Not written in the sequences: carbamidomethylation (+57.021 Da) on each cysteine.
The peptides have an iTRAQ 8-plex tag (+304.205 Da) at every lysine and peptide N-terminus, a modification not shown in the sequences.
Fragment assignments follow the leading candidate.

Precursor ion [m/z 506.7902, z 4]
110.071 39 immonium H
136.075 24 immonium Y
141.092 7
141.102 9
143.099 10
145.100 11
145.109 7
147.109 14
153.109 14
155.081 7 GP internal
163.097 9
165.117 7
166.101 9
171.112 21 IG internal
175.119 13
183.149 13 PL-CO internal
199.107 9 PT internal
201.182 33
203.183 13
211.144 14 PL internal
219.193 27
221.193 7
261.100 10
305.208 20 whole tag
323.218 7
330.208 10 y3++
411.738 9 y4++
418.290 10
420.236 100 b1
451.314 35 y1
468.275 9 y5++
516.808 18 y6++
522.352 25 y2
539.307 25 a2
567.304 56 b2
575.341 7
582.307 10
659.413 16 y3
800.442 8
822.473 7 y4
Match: DFIGGPTPLYHAK
Est. probability: 99%
Elemental formula: C81[13C]14H146N22[15N]2O24; Error: -1.7 ppm; Explained intensity: 65%; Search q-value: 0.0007; Protein match: Tryptophan synthase (PCOR1329_LOCUS27605, A0ABN9S913); Position in protein: 360-372; Order not fixed by the main ion series: I3-T7

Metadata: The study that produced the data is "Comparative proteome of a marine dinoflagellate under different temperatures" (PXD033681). The sample comes from Prorocentrum donghaiense. Enzyme: trypsin. MS instrument: Q Exactive | fragmentation: HCD.